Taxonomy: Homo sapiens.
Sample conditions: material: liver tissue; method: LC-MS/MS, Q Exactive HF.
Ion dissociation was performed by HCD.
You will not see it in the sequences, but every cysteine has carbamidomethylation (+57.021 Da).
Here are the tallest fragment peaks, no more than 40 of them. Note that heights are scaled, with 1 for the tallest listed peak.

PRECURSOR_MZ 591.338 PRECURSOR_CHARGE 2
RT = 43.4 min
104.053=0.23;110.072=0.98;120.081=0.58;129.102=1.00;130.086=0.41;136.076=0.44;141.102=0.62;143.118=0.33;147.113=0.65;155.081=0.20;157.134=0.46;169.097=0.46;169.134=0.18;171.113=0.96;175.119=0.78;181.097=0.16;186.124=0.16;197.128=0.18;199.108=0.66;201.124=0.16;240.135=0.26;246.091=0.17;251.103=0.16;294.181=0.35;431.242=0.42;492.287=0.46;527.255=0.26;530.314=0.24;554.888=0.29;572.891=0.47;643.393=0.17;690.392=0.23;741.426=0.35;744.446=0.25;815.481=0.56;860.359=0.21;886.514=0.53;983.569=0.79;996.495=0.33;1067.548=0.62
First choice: PTPAATIVHFK, 99%
Molecular formula: C56H88N14O14
Backbone bonds with an ion: 9 of 10
Protein's organism: Homo sapiens
Measured neutral mass: 1180.661 Da
Annotation: H immonium (110.072) | F immonium (120.081) | y1-H2O (129.102) | y1-NH3 (130.086) | int. PA-CO (141.102) | y1 (147.113) | int. PA (169.097) | a2 (171.113) | b2-H2O (181.097) | b2 (199.108) | int. PAA (240.135) | y2 (294.181) | y3 (431.242) | y9++ (492.287) | y4 (530.314) | y5 (643.393) | y6 (744.446) | y7 (815.481) | y8 (886.514) | y9 (983.569)